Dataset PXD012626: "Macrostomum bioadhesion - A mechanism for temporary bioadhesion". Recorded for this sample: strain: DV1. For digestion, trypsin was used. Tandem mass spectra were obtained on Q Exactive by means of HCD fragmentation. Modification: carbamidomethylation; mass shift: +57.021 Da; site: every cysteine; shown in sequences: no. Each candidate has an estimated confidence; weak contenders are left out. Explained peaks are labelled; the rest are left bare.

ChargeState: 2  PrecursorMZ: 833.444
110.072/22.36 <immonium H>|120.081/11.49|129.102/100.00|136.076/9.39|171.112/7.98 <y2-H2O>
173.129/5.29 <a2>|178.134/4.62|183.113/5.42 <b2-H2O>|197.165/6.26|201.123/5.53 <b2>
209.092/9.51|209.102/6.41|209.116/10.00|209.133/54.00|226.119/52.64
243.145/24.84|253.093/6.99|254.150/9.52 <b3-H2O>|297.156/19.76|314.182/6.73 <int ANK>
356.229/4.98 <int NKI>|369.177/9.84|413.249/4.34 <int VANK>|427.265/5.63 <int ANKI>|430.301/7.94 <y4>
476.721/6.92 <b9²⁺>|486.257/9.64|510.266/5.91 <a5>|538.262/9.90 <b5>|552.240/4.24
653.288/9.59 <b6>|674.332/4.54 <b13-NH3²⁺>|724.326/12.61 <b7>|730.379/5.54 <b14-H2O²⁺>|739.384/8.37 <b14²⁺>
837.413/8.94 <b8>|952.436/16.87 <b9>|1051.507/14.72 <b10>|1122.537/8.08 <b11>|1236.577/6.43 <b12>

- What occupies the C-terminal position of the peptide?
  Leucine or isoleucine, symbol L/I.

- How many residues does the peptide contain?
  The peptide is 16 residues long.

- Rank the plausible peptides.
  - LSAEHDALDVANKIGI - very high, 99%

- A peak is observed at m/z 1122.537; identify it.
  At m/z 1122.537 the ion is b11, which denotes the first 11 residues (LSAEHDALDVA), charge 1+.

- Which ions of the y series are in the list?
  y4.